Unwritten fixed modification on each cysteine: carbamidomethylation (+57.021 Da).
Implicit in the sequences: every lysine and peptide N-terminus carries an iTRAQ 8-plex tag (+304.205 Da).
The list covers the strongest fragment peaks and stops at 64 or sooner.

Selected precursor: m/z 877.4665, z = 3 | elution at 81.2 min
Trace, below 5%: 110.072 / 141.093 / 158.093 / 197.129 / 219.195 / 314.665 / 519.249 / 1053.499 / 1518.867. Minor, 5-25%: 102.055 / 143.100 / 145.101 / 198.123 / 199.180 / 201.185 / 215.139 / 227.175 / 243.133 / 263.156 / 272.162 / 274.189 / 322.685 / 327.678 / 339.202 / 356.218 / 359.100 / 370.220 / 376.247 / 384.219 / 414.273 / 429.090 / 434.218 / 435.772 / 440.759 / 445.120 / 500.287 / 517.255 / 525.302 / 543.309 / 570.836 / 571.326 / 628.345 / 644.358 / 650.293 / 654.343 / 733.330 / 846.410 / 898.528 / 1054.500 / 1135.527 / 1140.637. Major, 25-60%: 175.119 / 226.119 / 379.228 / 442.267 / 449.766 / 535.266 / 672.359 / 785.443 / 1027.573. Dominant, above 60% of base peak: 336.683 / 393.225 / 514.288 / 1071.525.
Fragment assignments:
y1: 175.119
y2: 274.189
y3: 434.218
y4: 535.266
y5: 650.293
y9: 1135.527
b1: 442.267
b2: 543.309
b2 2+: 272.162
b3: 672.359
b3 2+: 336.683
b4: 785.443
b4 2+: 393.225
b5: 898.528
b5 2+: 449.766
b6: 1027.573
b6 2+: 514.288
b7: 1140.637
b7 2+: 570.836
y1-NH3: 158.093
y4-H2O: 517.255
y6-CH4SO: 733.330
y7-CH4SO: 846.410
y9-CH4SO: 1071.525
b2-H2O: 525.302
b2-H2O 2+: 263.156
b3-H2O: 654.343
b3-H2O 2+: 327.678
b4-H2O 2+: 384.219
b5-H2O 2+: 440.759
a1: 414.273
a3: 644.358
internal PQ-CO: 198.123
internal IL-CO: 199.180
internal EI-CO: 215.139
internal PQ: 226.119
internal IL: 227.175
internal EI: 243.133
internal IPQ: 339.202
internal EIL: 356.218
imm E: 102.055
imm H: 110.072
Candidate: HTEILEILEIPQLM[Oxidation]DTCVR
Confidence: very strong, 99%
Molecular formula: C107[13C]7H192N29[15N]O36S2
Monoisotopic mass: 2629.3762 Da
Explained intensity: 85%
Bonds covered: 13 of 18
Measured neutral mass: 2629.378 Da
Order taken from the database: L8-I10, P11-M14

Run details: The analysed material came from Rattus rattus. Experimental condition: material: INS-1E insulinoma cells; strain: INS-1E. The digestion used trypsin. Acquisition: HCD on LTQ Orbitrap Velos.